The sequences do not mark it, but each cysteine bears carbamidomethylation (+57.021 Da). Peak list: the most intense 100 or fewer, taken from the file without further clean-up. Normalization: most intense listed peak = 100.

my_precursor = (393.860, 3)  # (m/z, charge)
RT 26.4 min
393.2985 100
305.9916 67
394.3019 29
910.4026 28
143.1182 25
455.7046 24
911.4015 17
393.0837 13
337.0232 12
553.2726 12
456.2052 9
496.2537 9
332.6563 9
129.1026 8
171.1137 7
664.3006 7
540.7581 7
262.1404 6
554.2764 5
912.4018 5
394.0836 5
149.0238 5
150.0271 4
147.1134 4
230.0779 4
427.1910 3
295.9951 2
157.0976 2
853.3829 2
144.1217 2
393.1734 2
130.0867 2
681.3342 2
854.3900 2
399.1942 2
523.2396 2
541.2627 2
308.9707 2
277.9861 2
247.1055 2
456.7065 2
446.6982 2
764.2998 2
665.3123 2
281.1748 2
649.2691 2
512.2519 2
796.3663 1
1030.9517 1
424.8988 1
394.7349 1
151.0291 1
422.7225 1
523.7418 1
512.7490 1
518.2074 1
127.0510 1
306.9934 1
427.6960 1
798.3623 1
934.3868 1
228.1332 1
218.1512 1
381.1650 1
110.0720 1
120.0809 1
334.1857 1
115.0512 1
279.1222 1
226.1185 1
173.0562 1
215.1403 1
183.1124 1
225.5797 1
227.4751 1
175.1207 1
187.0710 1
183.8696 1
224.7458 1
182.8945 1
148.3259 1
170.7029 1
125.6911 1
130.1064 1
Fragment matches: 110.07 imm(H) | 115.05 internal GG | 129.10 a2 | 130.09 y1-NH3 | 130.11 a2 M+1 | 143.12 internal GI-CO | 144.12 internal GI-CO M+1 | 147.11 y1 | 157.10 b2 | 171.11 internal GI | 173.06 internal GD | 228.13 internal GIG | 230.08 internal GGD | 262.14 y2 | 332.66 y6-NH3 2+ | 427.19 y8 2+ | 427.70 y8 2+ M+1 | 446.70 y9-H2O 2+ | 455.70 y9 2+ | 456.21 y9 2+ M+1 | 456.71 y9 2+ M+2 | 496.25 y4 | 512.25 y10 2+ | 512.75 y10 2+ M+1 | 540.76 y11 2+ | 541.26 y11 2+ M+1 | 553.27 y5 | 554.28 y5 M+1 | 664.30 y6-NH3 | 681.33 y6 | 796.37 y7 | 853.38 y8 | 854.39 y8 M+1 | 910.40 y9 | 911.40 y9 M+1 | 912.40 y9 M+2
Proposed sequence: VGIGGDQGPHDK - very likely
PTMs: none
Formula: C49H78N16O18
Calculated mass: 1178.5680 Da
Matched intensity: 43%
Source protein: DNA-binding protein RFX5 (RFX5, P48382)
Residues: 417-428
Species: Homo sapiens
Stretches of unproven order: P9-H10

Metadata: The sample originates from Homo sapiens. MS2 fragmentation method: HCD.